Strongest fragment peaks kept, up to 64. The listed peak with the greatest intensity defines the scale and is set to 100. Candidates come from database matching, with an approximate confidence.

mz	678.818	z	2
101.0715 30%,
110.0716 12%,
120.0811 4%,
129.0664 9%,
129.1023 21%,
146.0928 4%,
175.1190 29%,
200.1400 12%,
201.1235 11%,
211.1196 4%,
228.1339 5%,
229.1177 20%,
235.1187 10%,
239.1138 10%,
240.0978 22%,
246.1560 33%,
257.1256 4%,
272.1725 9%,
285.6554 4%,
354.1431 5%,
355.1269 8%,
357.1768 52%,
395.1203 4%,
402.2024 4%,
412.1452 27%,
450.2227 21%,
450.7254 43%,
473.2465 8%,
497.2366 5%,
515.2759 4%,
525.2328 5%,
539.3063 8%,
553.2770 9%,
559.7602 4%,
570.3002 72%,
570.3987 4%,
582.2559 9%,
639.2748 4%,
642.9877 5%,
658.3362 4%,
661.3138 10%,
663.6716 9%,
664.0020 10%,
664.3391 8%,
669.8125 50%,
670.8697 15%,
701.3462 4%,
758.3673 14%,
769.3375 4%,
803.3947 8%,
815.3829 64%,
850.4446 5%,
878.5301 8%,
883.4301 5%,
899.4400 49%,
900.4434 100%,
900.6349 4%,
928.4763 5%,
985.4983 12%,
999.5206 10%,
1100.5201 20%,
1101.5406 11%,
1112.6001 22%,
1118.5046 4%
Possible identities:
  QQDGLGGMPPGGSR, probability 99%
Modifications: none; Chemical formula: C54H89N19O20S; Matched intensity: 42%; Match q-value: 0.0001; Source protein: Signal recognition particle protein (ffh, Q0RDP1); Position in protein: 501-514; Order not shown by the fragments: P10-S13
Matched peaks: 101.0715 [a1] | 175.1190 [y1] | 228.1339 [GLG internal] | 239.1138 [b2-H2O] | 240.0978 [b2-NH3] | 257.1256 [b2] | 354.1431 [b3-H2O] | 355.1269 [b3-NH3] | 412.1452 [b4-NH3] | 473.2465 [y5] | 525.2328 [b5-NH3] | 553.2770 [y6-NH3] | 570.3002 [y6] | 582.2559 [b6-NH3] | 639.2748 [b7-NH3] | 669.8125 [p-H2O^2] | 701.3462 [y7] | 758.3673 [y8] | 769.3375 [b8-H2O] | 815.3829 [y9] | 928.4763 [y10] | 985.4983 [y11] | 1100.5201 [y12]

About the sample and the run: In terms of species, the sample is from Frankia alni ACN14a. The sample: strain: ACN14a. Proteins were digested with trypsin. The mass spectrometer used for acquisition was Q Exactive.